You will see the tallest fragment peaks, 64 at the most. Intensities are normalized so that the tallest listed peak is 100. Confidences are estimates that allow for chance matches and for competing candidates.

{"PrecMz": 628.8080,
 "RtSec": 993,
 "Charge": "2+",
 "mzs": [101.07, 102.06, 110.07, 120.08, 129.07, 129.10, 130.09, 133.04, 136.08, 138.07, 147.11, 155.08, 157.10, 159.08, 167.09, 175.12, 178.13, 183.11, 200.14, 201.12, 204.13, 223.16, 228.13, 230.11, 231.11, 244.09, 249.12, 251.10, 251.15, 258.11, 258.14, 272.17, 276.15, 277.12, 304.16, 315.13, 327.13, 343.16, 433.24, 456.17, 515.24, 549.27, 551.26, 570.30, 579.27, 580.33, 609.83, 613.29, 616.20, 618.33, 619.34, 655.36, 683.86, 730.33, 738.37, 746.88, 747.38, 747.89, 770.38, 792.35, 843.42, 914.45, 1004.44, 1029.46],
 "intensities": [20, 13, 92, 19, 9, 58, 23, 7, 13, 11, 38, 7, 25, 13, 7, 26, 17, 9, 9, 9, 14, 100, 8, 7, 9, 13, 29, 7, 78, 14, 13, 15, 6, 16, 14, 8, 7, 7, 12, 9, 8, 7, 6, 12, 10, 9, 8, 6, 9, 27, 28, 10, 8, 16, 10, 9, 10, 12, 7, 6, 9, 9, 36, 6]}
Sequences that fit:
#1 VGADAVC(+71.04)HGATGK	likely
Peak labels:
- imm(H), 110.07
- a2, 129.10
- y1-NH3, 130.09
- y1, 147.11
- b2, 157.10
- a3, 200.14
- y2, 204.13
- b3, 228.13
- internal GAT, 230.11
- internal GAD, 244.09
- internal ADA, 258.11
- internal GADA, 315.13
- b4, 343.16
- y5, 433.24
- y10 2+, 515.24
- y6, 570.30
- y12 2+, 579.27
- y8, 843.42
- y9, 914.45

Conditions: Proteolytic enzyme: trypsin. The peptide ions were fragmented by HCD; the mass spectrometer was Q Exactive HF.